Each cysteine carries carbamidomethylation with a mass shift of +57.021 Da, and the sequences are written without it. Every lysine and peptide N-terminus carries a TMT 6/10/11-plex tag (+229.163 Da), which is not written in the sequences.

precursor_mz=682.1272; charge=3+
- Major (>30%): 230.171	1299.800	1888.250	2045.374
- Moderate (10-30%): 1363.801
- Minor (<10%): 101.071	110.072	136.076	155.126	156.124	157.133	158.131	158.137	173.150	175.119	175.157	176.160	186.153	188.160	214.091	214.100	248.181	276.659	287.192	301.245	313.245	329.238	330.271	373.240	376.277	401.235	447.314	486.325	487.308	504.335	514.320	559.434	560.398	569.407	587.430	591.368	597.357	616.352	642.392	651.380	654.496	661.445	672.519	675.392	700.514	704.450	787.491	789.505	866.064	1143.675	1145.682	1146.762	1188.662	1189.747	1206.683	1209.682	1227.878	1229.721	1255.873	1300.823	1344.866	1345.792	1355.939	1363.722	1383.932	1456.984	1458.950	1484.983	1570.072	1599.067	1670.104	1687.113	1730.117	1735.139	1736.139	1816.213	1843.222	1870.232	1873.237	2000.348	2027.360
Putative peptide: KLPTKQTIAK
Assignment confidence: strong, 90%
Close rivals: n/a
Molecular formula: C83[13C]16H174N18[15N]4O22
Calculated mass: 2043.3591 Da
Matched intensity: 21%
Protein match: Heparan sulfate 2-O-sulfotransferase 1 (HS2ST1, Q7LGA3)
Residues: 294-303
Peaks accounted for: Q immonium = 101.071, whole tag = 230.171, y1 = 376.277, y2 = 447.314, a1 = 559.434, y3 = 560.398, b1 = 587.430, y4 = 661.445, a2 = 672.519, b2 = 700.514, y5 = 789.505, y6 = 1146.762, a5 = 1227.878, b5 = 1255.873, y8 = 1344.866, a6 = 1355.939, b6 = 1383.932, a7 = 1456.984, b7 = 1484.983

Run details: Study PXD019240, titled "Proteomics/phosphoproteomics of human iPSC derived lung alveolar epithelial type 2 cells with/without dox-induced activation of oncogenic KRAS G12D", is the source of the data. In terms of species, the sample is from Homo sapiens. Recorded for this sample: strain: iPSC line with NKX2-1 GFP and SFTPC tdTomato reporters; material: iPSC-derived alveolar epithelial type 2 cells; genotype: doxycycline-inducible KRAS G12D in AAVS1; extract: whole proteome; tmt mix: doxycycline vs vehicle. Protein digestion was performed with trypsin. Run on Q Exactive HF-X. The peak lists were processed by MaxQuant, which moves fragments of known charge to their 1+ m/z.